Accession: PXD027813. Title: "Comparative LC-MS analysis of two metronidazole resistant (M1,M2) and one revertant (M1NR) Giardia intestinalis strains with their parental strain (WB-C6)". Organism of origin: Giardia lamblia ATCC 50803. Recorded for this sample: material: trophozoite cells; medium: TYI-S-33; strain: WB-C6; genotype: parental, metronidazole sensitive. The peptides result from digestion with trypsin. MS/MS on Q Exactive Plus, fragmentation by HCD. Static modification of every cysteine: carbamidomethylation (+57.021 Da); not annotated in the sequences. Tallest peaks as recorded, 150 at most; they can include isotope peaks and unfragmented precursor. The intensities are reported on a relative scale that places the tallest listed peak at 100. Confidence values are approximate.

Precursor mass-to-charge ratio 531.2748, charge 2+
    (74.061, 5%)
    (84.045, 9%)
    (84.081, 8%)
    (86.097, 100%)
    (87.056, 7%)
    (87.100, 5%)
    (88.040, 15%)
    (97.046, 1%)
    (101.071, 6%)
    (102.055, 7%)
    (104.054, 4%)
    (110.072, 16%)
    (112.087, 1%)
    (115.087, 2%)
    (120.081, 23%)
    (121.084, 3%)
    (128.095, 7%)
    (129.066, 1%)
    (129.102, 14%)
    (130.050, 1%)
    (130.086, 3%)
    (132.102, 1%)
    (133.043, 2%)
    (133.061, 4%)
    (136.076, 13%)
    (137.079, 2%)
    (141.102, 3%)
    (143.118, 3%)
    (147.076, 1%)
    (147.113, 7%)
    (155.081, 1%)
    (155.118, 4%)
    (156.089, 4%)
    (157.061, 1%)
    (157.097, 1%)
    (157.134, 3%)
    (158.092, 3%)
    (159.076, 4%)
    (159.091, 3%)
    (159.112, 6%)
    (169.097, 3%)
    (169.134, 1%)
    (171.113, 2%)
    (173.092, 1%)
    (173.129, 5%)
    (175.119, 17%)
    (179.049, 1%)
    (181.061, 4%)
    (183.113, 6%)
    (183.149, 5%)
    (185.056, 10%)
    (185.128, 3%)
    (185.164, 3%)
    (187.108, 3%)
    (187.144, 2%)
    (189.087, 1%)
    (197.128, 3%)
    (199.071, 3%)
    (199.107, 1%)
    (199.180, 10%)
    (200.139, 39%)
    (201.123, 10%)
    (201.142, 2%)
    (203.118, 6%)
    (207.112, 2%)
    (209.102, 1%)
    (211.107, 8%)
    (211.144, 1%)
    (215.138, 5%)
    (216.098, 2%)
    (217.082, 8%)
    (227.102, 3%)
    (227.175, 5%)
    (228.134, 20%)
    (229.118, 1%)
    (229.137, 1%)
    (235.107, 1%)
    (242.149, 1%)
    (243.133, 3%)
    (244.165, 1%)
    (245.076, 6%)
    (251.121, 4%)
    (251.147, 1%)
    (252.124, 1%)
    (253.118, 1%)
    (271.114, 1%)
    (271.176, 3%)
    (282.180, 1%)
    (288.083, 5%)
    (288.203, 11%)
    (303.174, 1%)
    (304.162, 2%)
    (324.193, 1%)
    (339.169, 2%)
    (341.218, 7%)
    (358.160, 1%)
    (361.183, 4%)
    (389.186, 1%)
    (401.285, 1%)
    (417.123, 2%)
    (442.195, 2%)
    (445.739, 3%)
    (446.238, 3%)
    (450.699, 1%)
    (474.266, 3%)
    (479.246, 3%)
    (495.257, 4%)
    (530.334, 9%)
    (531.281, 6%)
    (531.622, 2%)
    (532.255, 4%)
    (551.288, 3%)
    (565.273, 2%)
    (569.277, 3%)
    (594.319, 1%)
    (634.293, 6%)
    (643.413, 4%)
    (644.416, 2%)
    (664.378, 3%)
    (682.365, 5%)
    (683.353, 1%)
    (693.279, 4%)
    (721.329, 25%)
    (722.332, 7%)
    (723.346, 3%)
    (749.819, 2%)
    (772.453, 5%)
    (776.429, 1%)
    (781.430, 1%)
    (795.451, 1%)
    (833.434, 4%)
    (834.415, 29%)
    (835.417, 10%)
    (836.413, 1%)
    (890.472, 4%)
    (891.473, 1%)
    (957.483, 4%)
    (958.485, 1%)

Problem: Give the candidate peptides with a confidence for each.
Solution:
1. NLLSCLGER (high)

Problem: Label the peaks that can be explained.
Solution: 84.045 immonium E-H2O | 86.097 immonium L/I | 87.056 a1 | 87.100 immonium L/I isotope | 102.055 immonium E | 112.087 immonium R-NH3 | 133.043 immonium C(cam) | 143.118 internal-LG-CO | 158.092 y1-NH3 | 171.113 internal-LG | 173.129 internal-LS-CO | 175.119 y1 | 183.113 internal-LS-H2O | 199.180 internal-LL-CO | 200.139 a2 | 201.123 internal-LS | 201.142 a2 isotope | 211.107 b2-NH3 | 227.175 internal-LL | 228.134 b2 | 229.137 b2 isotope | 304.162 y2 | 324.193 b3-NH3 | 341.218 b3 | 361.183 y3 | 474.266 y4 | 634.293 y5 | 683.353 b6-H2O | 721.329 y6 | 722.332 y6 isotope | 834.415 y7 | 835.417 y7 isotope | 836.413 y7 2nd isotope

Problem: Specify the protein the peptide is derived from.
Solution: Uncharacterized protein (GL50803_008058, A8B6M6, Giardia intestinalis), residues 566 to 574.

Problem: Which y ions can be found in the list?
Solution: y1, y2, y3, y4, y5, y6 and y7.

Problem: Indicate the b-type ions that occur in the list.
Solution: b2 and b3.

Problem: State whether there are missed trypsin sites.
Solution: None.